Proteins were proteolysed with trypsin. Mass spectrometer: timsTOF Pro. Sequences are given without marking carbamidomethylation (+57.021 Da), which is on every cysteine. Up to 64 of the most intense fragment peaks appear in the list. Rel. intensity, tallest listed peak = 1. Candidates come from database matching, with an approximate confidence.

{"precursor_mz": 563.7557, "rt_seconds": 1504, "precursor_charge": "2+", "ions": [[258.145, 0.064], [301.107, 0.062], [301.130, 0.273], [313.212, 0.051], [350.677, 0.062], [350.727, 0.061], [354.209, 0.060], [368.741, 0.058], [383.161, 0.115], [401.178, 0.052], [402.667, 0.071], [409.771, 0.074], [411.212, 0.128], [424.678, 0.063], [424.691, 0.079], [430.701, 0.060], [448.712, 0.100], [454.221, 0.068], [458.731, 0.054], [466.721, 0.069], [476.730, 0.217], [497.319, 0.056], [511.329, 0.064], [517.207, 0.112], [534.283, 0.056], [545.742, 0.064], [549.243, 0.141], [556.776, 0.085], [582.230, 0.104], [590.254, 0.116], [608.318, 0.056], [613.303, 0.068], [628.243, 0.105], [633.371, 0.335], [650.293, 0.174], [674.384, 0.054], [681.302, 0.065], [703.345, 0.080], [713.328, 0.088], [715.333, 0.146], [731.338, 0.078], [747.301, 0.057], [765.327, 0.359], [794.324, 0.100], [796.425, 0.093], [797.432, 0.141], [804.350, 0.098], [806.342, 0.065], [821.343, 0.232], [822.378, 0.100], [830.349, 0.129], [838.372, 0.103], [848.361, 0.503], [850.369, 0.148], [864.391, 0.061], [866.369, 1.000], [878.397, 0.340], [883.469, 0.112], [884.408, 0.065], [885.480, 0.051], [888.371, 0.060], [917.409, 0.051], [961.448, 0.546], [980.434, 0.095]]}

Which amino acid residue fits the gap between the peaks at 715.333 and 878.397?
The residue mass of tyrosine (Y) is 163.063, which matches the gap of 163.064.

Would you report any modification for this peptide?
None.

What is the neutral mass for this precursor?
In daltons, 1125.497, from (m/z − 1.00728) × 2.

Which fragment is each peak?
[(715.333, "y6"), (878.397, "y7"), (549.243, "b4"), (650.293, "b5"), (765.327, "b6"), (383.161, "b6 2+"), (866.369, "b7"), (430.701, "y7-H2O 2+"), (747.301, "b6-H2O"), (848.361, "b7-H2O"), (424.678, "b7-H2O 2+"), (961.448, "b8-H2O"), (838.372, "a7"), (301.130, "internal-YH"), (517.207, "internal-YHTD")]

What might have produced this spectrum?
TFYHTDTLE (very high)

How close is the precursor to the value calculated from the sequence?
The computed m/z is 563.7562; the error is therefore -0.9 ppm.